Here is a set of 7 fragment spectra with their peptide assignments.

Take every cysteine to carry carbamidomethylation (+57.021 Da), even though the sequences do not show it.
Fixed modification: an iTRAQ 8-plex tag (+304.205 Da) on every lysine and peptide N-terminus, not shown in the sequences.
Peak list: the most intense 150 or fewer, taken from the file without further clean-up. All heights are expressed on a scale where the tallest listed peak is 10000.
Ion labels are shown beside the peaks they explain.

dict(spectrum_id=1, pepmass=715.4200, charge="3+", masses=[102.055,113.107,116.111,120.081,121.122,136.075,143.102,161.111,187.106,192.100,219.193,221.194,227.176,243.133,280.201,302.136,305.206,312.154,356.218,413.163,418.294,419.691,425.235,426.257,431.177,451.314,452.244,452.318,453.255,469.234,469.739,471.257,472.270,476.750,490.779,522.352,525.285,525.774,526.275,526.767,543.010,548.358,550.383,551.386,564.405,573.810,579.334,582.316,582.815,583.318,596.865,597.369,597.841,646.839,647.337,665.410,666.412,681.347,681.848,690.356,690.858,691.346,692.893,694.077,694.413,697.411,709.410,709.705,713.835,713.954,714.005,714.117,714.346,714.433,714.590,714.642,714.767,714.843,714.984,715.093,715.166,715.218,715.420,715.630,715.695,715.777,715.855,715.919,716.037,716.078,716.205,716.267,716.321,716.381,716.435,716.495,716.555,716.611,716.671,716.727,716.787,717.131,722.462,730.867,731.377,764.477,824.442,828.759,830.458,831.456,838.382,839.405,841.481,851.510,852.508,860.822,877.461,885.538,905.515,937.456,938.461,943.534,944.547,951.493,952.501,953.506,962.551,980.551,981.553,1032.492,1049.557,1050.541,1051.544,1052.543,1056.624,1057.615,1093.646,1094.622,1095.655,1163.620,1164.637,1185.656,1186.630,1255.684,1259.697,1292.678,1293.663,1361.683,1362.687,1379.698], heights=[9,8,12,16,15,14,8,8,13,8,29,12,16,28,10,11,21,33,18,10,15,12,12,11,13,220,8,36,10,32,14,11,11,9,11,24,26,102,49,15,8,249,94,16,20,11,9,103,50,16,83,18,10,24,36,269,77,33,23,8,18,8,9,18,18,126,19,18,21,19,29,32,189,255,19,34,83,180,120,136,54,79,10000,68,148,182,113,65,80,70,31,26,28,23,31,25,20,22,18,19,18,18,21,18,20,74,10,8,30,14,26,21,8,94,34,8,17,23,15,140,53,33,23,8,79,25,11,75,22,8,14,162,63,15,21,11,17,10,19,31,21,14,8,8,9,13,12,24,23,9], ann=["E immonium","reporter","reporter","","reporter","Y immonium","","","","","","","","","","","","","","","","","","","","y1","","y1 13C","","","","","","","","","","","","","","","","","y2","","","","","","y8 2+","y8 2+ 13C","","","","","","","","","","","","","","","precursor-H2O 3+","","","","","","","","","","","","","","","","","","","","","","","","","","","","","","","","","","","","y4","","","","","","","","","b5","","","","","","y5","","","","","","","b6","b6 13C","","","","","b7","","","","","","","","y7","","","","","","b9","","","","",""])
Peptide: FSEGNLPPIYSAIK [0.90]
Formula: C86[13C]14H158N22[15N]2O27; Monoisotopic mass: 2143.2139 Da; Organism: Phaeodactylum tricornutum

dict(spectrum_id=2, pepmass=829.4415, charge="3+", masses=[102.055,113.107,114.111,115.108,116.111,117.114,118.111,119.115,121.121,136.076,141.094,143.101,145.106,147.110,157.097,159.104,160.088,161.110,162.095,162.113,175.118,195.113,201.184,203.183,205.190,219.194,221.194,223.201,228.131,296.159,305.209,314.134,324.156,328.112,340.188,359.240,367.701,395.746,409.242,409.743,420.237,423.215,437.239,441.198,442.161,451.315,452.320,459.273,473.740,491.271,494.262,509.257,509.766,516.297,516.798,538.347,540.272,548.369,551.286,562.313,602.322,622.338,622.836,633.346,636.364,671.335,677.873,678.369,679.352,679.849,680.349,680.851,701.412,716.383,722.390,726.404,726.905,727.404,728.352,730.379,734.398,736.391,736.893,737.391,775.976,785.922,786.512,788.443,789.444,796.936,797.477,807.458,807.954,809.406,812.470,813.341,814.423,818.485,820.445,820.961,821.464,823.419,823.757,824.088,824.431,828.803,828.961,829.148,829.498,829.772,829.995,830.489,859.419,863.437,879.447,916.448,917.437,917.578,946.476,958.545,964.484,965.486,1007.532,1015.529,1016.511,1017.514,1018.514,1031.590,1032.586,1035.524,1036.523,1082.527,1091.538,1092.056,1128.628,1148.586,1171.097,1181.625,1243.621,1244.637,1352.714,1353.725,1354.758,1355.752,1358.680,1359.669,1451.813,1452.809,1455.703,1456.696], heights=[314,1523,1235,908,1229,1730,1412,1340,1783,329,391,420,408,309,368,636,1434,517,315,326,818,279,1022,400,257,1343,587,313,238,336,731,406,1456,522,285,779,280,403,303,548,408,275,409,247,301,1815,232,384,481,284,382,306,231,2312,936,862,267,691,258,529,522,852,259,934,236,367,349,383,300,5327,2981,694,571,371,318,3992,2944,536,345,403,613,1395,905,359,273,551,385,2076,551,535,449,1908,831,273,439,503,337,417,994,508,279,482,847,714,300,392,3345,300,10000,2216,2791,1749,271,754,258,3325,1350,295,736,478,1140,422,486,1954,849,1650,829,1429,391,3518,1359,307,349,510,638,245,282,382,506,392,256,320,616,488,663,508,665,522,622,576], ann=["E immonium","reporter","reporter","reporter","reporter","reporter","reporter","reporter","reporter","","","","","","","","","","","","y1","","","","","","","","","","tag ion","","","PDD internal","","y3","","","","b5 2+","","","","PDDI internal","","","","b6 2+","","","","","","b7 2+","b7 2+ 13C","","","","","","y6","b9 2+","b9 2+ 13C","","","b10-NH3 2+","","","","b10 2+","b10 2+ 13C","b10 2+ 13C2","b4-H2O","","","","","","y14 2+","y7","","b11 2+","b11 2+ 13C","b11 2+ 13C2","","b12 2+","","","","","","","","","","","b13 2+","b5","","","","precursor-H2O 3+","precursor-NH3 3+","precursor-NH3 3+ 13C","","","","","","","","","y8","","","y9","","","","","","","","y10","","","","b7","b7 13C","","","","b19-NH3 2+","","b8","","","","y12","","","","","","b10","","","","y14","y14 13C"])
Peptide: SRGNVVNPDDIVGEQGADALR [0.90]
Formula: C96[13C]7H172N33[15N]O37; Monoisotopic mass: 2485.2828 Da; Organism: Phaeodactylum tricornutum

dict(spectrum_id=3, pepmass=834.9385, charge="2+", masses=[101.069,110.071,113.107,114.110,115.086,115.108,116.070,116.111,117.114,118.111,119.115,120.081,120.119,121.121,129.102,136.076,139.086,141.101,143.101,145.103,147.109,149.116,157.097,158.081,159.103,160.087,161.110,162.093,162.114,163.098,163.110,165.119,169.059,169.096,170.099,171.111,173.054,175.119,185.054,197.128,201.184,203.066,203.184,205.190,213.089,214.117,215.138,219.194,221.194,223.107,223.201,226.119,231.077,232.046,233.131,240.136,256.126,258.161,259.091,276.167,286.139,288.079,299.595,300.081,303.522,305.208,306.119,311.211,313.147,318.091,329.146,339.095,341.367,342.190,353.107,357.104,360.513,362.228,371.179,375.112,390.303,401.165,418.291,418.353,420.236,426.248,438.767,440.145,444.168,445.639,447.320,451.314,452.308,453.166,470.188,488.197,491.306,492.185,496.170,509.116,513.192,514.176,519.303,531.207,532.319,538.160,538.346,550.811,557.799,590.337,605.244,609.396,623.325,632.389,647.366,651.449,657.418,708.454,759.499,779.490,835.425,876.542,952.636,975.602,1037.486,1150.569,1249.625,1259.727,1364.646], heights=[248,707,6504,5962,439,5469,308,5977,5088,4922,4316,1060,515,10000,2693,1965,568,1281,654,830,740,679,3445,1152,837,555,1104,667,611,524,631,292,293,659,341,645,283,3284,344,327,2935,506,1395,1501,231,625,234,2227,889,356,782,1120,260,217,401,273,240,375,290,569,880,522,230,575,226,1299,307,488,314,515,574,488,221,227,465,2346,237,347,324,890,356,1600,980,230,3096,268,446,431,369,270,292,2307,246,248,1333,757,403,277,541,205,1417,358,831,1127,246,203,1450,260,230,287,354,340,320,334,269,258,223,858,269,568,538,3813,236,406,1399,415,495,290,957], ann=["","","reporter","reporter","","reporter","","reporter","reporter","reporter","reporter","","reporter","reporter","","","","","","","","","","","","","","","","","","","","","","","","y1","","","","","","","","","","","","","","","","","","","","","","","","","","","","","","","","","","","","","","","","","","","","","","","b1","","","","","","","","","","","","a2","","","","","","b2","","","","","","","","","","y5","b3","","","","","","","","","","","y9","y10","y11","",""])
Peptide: DVLPTSESVFDR [0.90]
Formula: C66[13C]7H117N18[15N]O25; Monoisotopic mass: 1667.8673 Da; Organism: Phaeodactylum tricornutum

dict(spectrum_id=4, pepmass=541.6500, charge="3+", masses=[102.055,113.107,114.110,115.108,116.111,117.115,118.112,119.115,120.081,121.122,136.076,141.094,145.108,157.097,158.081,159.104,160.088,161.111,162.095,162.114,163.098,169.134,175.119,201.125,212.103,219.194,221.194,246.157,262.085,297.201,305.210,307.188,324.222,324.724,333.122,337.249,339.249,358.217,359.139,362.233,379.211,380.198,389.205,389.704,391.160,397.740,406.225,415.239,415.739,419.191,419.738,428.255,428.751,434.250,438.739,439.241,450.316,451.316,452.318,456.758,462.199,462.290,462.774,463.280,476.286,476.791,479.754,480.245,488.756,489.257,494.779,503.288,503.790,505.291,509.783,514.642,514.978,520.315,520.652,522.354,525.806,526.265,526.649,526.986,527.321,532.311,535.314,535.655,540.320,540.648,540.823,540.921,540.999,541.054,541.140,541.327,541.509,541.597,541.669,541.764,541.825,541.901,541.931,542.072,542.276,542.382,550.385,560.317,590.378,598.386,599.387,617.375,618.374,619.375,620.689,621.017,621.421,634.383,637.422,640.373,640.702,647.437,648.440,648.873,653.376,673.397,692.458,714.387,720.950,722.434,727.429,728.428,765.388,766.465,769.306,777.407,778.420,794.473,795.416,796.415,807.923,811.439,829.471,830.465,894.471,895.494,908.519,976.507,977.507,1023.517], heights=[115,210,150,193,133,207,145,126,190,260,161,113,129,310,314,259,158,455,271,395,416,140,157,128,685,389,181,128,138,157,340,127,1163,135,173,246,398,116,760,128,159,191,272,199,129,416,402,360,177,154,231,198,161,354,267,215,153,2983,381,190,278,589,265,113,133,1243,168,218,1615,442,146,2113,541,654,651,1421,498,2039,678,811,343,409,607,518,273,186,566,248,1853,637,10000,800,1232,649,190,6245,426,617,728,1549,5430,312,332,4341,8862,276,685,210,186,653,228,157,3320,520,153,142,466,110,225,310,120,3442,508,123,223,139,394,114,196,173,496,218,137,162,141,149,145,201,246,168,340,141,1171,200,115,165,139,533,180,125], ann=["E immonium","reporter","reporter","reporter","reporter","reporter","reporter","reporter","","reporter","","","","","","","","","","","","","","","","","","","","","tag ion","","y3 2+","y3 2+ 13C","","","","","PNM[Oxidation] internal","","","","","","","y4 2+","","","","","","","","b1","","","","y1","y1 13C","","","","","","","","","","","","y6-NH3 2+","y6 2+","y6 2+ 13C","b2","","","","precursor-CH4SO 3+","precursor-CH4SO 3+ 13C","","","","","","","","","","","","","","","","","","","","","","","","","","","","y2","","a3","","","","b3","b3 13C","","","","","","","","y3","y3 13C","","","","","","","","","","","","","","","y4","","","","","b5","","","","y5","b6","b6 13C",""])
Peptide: EALPNM[Oxidation]PVK [0.99]
Formula: C58[13C]14H123N17[15N]2O20S; Monoisotopic mass: 1621.9323 Da; Organism: Phaeodactylum tricornutum

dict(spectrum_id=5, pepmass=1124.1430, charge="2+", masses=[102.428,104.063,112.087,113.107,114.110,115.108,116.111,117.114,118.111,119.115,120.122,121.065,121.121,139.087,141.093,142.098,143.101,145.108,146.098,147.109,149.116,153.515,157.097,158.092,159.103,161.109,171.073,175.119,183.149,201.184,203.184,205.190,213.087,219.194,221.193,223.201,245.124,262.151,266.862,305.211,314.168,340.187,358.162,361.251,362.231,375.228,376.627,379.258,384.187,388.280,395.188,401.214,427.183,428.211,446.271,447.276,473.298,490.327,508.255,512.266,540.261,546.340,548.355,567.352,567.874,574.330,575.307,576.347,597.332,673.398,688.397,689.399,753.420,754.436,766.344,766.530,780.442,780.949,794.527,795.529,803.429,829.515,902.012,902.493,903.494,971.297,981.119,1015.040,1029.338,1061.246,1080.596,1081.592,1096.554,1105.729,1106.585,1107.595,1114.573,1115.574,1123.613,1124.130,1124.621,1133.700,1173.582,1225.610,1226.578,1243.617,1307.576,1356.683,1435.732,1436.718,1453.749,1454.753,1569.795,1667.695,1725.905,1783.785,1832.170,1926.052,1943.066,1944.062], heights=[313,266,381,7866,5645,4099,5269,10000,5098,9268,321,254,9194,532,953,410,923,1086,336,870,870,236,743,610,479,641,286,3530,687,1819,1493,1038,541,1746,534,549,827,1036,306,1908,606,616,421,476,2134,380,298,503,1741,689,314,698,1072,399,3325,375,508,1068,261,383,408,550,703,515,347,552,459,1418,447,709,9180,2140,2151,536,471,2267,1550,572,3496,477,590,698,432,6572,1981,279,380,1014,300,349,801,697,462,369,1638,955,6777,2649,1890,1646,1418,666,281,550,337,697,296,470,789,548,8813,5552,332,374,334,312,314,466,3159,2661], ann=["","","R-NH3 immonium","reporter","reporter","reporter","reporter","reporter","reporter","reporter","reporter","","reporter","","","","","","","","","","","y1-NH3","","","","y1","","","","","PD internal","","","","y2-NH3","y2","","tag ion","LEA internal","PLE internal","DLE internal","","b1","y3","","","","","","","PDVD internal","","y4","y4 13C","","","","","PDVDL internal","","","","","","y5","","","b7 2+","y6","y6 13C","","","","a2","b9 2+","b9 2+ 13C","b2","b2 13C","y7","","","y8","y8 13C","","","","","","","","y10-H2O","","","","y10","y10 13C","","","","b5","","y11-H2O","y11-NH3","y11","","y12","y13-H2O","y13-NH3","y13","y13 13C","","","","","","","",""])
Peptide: GKPLEPDVDLEAISR [0.99]
Formula: C85[13C]14H167N25[15N]2O31; Monoisotopic mass: 2246.2732 Da; Organism: Phaeodactylum tricornutum

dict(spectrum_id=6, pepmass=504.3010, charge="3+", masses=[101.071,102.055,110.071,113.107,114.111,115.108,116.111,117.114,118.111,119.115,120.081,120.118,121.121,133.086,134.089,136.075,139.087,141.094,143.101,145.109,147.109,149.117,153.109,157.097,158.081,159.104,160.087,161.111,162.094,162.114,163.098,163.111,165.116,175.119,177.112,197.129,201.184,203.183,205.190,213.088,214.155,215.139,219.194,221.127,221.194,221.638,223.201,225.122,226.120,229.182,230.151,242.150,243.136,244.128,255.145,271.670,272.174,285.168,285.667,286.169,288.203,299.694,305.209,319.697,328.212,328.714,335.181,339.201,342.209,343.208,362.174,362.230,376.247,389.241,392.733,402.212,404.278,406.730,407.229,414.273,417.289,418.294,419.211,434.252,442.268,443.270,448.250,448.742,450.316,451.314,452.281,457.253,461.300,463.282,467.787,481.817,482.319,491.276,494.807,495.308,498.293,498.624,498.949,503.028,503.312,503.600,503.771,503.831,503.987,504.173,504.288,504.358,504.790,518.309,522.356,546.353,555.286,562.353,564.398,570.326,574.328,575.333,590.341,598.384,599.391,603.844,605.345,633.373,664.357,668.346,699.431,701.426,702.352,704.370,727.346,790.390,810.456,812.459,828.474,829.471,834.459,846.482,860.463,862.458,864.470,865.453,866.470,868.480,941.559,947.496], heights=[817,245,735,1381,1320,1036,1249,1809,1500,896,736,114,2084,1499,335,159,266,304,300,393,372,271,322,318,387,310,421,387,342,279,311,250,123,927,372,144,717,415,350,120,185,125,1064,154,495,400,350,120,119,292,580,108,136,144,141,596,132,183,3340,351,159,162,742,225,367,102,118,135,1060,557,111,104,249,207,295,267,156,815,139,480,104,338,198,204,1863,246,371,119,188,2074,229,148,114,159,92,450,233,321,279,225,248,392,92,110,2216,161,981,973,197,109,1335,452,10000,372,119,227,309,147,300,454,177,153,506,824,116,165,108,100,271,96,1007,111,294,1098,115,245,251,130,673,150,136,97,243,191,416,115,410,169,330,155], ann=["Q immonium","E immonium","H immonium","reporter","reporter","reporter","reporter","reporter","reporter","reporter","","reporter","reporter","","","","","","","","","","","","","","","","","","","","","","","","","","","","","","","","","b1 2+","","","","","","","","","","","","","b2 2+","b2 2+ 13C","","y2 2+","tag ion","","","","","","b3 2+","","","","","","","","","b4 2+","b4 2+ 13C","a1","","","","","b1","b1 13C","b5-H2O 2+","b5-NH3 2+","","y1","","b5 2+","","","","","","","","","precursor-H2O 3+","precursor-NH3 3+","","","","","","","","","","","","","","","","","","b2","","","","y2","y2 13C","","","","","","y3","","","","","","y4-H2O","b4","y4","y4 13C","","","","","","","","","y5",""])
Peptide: HQLETFK [0.99]
Formula: C55[13C]14H111N17[15N]2O18; Monoisotopic mass: 1509.8765 Da; Organism: Phaeodactylum tricornutum

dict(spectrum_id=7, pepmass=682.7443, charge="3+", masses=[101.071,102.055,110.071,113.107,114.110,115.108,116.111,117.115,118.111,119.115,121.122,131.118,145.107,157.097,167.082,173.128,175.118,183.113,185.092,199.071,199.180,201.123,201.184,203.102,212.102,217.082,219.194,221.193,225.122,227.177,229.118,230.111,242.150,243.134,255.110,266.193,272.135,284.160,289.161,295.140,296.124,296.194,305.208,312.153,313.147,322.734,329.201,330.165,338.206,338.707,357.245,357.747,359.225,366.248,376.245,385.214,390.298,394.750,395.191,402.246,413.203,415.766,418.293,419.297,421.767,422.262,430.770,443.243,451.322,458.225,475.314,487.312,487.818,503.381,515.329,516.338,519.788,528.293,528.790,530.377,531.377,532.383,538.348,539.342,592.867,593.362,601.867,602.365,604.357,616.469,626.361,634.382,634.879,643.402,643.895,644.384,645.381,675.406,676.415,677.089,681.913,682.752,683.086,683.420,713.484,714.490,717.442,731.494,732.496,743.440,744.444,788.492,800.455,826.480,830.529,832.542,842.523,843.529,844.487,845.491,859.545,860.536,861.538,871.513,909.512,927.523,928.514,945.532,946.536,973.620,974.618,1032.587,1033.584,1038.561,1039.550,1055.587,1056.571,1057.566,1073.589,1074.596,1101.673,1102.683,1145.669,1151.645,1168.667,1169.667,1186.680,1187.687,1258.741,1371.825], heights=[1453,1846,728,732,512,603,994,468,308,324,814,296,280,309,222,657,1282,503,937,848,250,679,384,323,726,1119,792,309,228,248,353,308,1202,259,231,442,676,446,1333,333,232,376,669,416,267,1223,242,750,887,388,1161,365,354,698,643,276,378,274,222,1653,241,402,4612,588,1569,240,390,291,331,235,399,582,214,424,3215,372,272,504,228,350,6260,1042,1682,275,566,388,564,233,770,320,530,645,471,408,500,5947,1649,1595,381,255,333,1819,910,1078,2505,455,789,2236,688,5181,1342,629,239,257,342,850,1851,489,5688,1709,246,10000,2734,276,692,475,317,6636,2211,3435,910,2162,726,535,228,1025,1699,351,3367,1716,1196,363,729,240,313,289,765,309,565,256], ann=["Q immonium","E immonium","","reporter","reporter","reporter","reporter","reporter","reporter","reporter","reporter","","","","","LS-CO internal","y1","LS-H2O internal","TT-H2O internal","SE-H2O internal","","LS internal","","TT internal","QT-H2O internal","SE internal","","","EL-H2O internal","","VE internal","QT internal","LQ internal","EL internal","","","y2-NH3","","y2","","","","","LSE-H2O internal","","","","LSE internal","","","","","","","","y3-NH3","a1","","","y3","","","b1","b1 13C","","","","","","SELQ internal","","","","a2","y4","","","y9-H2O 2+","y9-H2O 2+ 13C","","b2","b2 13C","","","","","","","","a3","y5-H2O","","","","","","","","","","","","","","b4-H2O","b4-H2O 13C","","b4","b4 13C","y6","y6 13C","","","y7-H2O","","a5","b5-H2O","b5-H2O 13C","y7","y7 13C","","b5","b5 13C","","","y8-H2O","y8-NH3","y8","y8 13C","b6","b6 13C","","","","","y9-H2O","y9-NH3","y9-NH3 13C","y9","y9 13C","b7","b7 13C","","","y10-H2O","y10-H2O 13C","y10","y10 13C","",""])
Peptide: LLLSELQTTVELINR [0.99]
Formula: C84[13C]7H160N23[15N]O28; Monoisotopic mass: 2045.2039 Da; Organism: Phaeodactylum tricornutum

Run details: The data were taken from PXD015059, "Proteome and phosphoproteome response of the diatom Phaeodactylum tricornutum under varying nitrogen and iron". The biological material was derived from Phaeodactylum tricornutum. The proteins had been digested by trypsin. These spectra were measured on LTQ Orbitrap Velos.